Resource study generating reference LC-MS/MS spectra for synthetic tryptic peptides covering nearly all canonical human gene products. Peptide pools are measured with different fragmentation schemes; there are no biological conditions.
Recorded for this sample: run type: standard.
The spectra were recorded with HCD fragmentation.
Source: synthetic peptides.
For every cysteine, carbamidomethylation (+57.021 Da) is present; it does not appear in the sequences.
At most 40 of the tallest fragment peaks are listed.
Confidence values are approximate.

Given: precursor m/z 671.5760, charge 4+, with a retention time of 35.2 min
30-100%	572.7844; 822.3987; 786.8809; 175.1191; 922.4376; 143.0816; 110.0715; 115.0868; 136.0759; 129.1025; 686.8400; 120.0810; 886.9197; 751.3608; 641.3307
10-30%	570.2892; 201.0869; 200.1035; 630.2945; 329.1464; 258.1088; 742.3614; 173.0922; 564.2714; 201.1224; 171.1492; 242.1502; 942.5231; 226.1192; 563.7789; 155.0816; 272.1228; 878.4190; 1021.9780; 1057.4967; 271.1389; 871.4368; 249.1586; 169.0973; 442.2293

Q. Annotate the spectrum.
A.
- 175.1191: y(1)
- 572.7844: y(8)++
- 630.2945: y(9)++
- 686.8400: y(10)++
- 751.3608: y(11)++
- 786.8809: y(12)++
- 822.3987: y(13)++
- 886.9197: y(14)++
- 922.4376: y(15)++
- 1021.9780: y(17)++
- 1057.4967: y(18)++
- 143.0816: b(2)
- 329.1464: b(4)
- 442.2293: b(5)
- 570.2892: b(6)
- 641.3307: b(7)
- 563.7789: y(8)-H2O++
- 564.2714: y(8)-NH3++
- 115.0868: a(2)
- 173.0922: int. AE-CO
- 200.1035: int. QA
- 201.0869: int. AE
- 242.1502: int. LQ
- 258.1088: int. QE
- 271.1389: int. QAA
- 272.1228: int. AEA
- 110.0715: immonium H
- 136.0759: immonium Y

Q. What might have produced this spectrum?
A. AAADLQAAQAEAAELDQQERQHYR
ID confidence: almost certain, 99%

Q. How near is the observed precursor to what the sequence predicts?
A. Calculated m/z 671.5759 implies an error of +0.1 ppm.

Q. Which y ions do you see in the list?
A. y1, y8, y9, y10, y11, y12, y13, y14, y15, y17 and y18.

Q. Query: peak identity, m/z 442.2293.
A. Peak m/z 442.2293 -> b(5): the first 5 residues (AAADL), charge 1+.